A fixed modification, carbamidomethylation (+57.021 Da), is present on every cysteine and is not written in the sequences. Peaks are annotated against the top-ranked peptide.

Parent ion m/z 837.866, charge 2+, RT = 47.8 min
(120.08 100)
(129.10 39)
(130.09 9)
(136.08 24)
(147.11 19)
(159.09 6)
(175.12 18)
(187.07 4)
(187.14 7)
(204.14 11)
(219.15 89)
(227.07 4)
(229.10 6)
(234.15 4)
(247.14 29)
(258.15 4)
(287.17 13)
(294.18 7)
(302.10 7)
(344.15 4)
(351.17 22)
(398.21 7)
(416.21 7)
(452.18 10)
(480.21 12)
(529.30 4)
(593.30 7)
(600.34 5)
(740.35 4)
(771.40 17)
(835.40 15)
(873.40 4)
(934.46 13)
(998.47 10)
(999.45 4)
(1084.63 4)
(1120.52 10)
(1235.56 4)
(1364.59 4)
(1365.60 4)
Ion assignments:
m/z 147.11: y_1 +K
m/z 204.14: y_2 +G
m/z 351.17: y_3 +M[Oxidation]
m/z 480.21: y_4 +E
m/z 593.30: y_5 +L
m/z 835.40: y_8 +GNA
m/z 998.47: y_9 +Y
m/z 247.14: b_2 +FV
m/z 129.10: y_1-H2O
m/z 130.09: y_1-NH3
m/z 287.17: y_3-CH4SO
m/z 416.21: y_4-CH4SO
m/z 529.30: y_5-CH4SO
m/z 771.40: y_8-CH4SO
m/z 934.46: y_9-CH4SO
m/z 1120.52: y_11-CH4SO
m/z 1235.56: y_12-CH4SO
m/z 1364.59: y_13-CH4SO
m/z 219.15: a_2
m/z 187.07: int(GE)
m/z 302.10: int(EDG)
m/z 120.08: imm F
m/z 136.08: imm Y
m/z 1365.60: y_13-CH4SO iso1
Proposed sequence: FVEDGEYGNALEM[Oxidation]GK - 99%
Matched intensity: 83%
Source protein: Sugar transport protein 1 (STP1, P23586)
Species: Arabidopsis thaliana
Order not fixed by the main ion series: F1-V2, E3-E6, G8-A10

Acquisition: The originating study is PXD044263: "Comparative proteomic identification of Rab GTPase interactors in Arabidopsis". Sample organism: Arabidopsis thaliana. Sample conditions: strain: Col-0; material: roots; treatment: naphthyl acetic acid; dose: 5 µM; time: 3 days after treatment (17 days growth); medium: 0.3x Murashige and Skoog, 1% sucrose, liquid; extract: anti-GFP co-immunoprecipitation of crosslinked microsomes. The digestion used trypsin. Spectra were acquired on Q Exactive.